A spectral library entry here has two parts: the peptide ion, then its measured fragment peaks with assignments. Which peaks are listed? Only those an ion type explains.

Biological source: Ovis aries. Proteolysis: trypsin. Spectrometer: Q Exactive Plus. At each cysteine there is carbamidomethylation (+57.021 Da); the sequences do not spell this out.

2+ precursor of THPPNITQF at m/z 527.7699
74.061		21 (a1)
84.045		29 (immonium Q-NH3)
86.097		100 (immonium L/I)
87.056		4 (immonium N)
101.071		25 (immonium Q)
110.071		15 (immonium H)
120.081		82 (immonium F)
166.086		26 (y1)
239.114		21 (b2)
276.134		22 (y2-H2O)
277.117		19 (y2-NH3)
294.146		5 (y2)
309.155		22 (internal PPN)
336.167		5 (b3)
378.166		4 (y3-NH3)
422.239		21 (internal PPNI)
523.288		9 (internal PPNIT)
547.260		21 (b5)
651.347		5 (internal PPNITQ)
660.347		12 (b6)
743.383		6 (b7-H2O)
P(correct): 99%

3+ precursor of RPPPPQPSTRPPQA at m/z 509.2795
112.087		8 (immonium R-NH3)
176.110		27 (b3 2+)
224.637		23 (b4 2+)
254.161		100 (b2)
323.170		10 (internal PPQ)
351.213		12 (b3)
412.219		19 (y4)
431.236		30 (b4-NH3)
442.241		12 (internal PSTR)
645.380		9 (a6)
669.366		8 (y6)
673.378		16 (b6)
756.402		18 (y7)
853.452		73 (y8)
P(correct): 99%

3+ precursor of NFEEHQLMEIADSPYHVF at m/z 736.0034
234.123		47 (a2)
262.119		16 (b2)
391.161		12 (b3)
398.182		36 (internal PYH)
402.213		43 (y3)
485.213		19 (internal SPYH)
497.252		20 (internal PYHV)
524.210		14 (internal EEHQ)
657.262		30 (b5)
662.330		32 (y5)
749.359		30 (y6)
785.320		72 (b6)
864.384		36 (y7)
881.376		27 (b7-NH3)
898.403		100 (b7)
935.429		36 (y8)
1029.445		37 (b8)
1141.456		20 (b9-NH3)
1158.487		88 (b9)
P(correct): 99%

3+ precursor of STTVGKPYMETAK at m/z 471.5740
102.055		17 (immonium E)
104.053		10 (immonium M)
129.102		100 (y1-H2O)
130.086		23 (y1-NH3)
136.076		39 (immonium Y)
147.113		22 (y1)
161.092		17 (a2)
171.076		8 (b2-H2O)
189.087		11 (b2)
201.123		19 (y2-NH3)
272.124		6 (b3-H2O)
319.198		6 (y3)
420.202		7 (y7 2+)
448.240		10 (y4)
579.282		8 (y5)
742.344		6 (y6)
839.396		33 (y7)
P(correct): 99%